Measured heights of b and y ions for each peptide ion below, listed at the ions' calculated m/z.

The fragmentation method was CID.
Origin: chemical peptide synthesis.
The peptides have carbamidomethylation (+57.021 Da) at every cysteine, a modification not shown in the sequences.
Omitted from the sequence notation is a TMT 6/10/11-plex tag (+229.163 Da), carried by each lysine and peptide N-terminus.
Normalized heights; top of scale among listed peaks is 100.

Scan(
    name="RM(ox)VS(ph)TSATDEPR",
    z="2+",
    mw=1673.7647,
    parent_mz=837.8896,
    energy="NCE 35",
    mz_array=[272.1717,522.2057,1274.5649,401.2143,775.3581,799.3735,750.8338,1403.6075,617.2889,688.3260,494.2302,702.3074,386.2713,516.2413,876.4058,632.3751,533.3067,580.2726,344.6667,645.2576,571.7399,1159.5380,1500.6603,1043.4041,1058.4904,1289.5079,529.7488,438.7065,1142.4725,900.4211,987.4532],
    intensity_array=[100.0,96.0,90.0,81.0,78.0,33.0,30.0,30.0,29.0,28.0,26.0,20.0,19.0,18.0,18.0,15.0,14.0,11.0,9.0,9.0,8.0,8.0,8.0,7.0,6.0,6.0,5.0,4.0,3.0,2.0,2.0],
    annotation=["y2","y9++","b9","y3","y7","b4","b11++","b10","y5","y6","b6++","b10++","b1","y4","y8","b3","b2","b8++","y6++","y11++","y10++","b8","b11","y9","b7","y11","b7++","y8++","y10","b5","b6"]
)

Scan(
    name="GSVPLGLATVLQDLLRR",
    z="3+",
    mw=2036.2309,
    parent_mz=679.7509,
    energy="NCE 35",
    mz_array=[932.0669,740.4504,782.9803,279.1977,473.2921,853.5345,557.3882,1480.8573,924.5716,374.2237,683.4290,832.5145,876.0305,1025.6193,592.8591,913.5578,1124.6876,287.1917,457.2825,506.8167,570.3448,649.4012,331.2201,336.7112,400.7405,444.3041,800.4737,1012.6262,672.4152,734.4539,1113.6738,1237.7717],
    intensity_array=[100.0,90.3,70.8,51.4,44.4,30.6,16.7,16.7,15.3,13.9,11.1,9.7,9.7,8.3,6.9,5.6,5.6,4.2,4.2,4.2,4.2,4.2,2.8,2.8,2.8,2.8,2.8,2.8,1.4,1.4,1.4,1.4],
    annotation=["b16++","b6","y14++","y4++","b3","b7","y4","b13","b8","b2","b5","y15++","y16++","b9","y10++","y7","b10","b1","y7++","y8++","b4","y11++","y2","y5++","y6++","y3","y6","y8","y5","y13++","y9","b11"]
)

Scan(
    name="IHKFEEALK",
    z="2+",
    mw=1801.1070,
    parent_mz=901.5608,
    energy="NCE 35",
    mz_array=[730.4373,560.3969,1426.8458,1242.7247,1459.8673,837.5711,376.2757,689.4395,965.5505,1113.6821,661.9078,1313.7618,1322.8083,713.9266,489.3598,818.4821,984.6395,343.2543,657.3845,480.3132,621.8660,557.3447,492.8234],
    intensity_array=[100.0,44.0,36.0,35.0,34.0,33.0,30.0,30.0,30.0,28.0,20.0,20.0,20.0,18.0,16.0,16.0,14.0,13.0,13.0,11.0,9.0,5.0,1.0],
    annotation=["y8++","y3","b8","b6","y8","b3","y1","y4","y6","b5","y7++","b7","y7","b8++","y2","y5","b4","b1","b7++","b2","b6++","b5++","b4++"]
)

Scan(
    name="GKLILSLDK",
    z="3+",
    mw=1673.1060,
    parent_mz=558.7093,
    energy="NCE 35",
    mz_array=[435.8125,492.3545,376.2757,649.9260,379.2704,691.4188,535.8705,804.5028,491.3027,592.4125,604.3867,322.7284,917.5869,870.6177,694.4681,757.5336,983.7018,1030.6710,287.1917,644.4496,1070.7338,1298.8448],
    intensity_array=[100.0,68.6,52.3,52.3,47.7,39.5,37.2,32.6,22.1,14.0,14.0,10.5,5.8,4.7,3.5,3.5,2.3,2.3,1.2,1.2,1.2,1.2],
    annotation=["b4++","b5++","y1","b8++","b3++","y4","b6++","y5","y2","b7++","y3","b2++","y6","b4","y8++","b3","b5","y7","b1","b2","b6","b8"]
)

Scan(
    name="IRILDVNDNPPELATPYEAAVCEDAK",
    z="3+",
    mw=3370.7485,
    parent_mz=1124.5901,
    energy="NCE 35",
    mz_array=[1481.7144,895.5042,1282.7317,851.4130,946.0280,1045.5193,1168.6887,1211.6444,1092.5557,584.8480,1463.2288,1582.7621,803.4435,950.4814,1176.1259,1021.5186,1261.1786,840.5505,859.9855,1102.5408,447.3128,741.3608,1891.0486,641.8694,1653.7992,690.3959,1405.7152,1790.0010,1076.0861,1498.7473,562.3398,691.3824,1140.6073,1221.5983,1341.1940,1266.6099,791.8846,939.6189,1766.8832,1053.6617,1384.6616,1992.9785,376.2757,420.7789,1605.8798,1718.9639,725.5235,738.9222,527.3345,692.8344,994.5543,996.9929,1217.0757,1379.7844,1380.6654,499.3554,611.3028,612.4395,883.9453,1895.9258],
    intensity_array=[100.0,54.0,51.0,49.0,49.0,43.0,41.0,41.0,39.0,35.0,35.0,30.0,29.0,29.0,24.0,23.0,23.0,22.0,22.0,22.0,19.0,16.0,16.0,14.0,14.0,12.0,11.0,11.0,10.0,10.0,9.0,9.0,9.0,9.0,9.0,8.0,7.0,7.0,7.0,6.0,6.0,6.0,5.0,5.0,5.0,5.0,4.0,3.0,2.0,2.0,2.0,2.0,2.0,2.0,2.0,1.0,1.0,1.0,1.0,1.0],
    annotation=["y11","b14++","b9","y5","b15++","y17++","b8","b20++","y8","b8++","b24++","y12","b12++","y6","b19++","y7","b21++","b5","b13++","y18++","y2","y11++","b15","b9++","y13","b10++","b23++","b14","b17++","b25++","y3","y4","b18++","y9","b22++","y21++","y12++","b6","y14","b7","y10","y16","y1","b5++","b12","b13","b4","b11++","b7++","y10++","b16++","y16++","y20++","b10","y23++","b2","y9++","b3","y14++","y15"]
)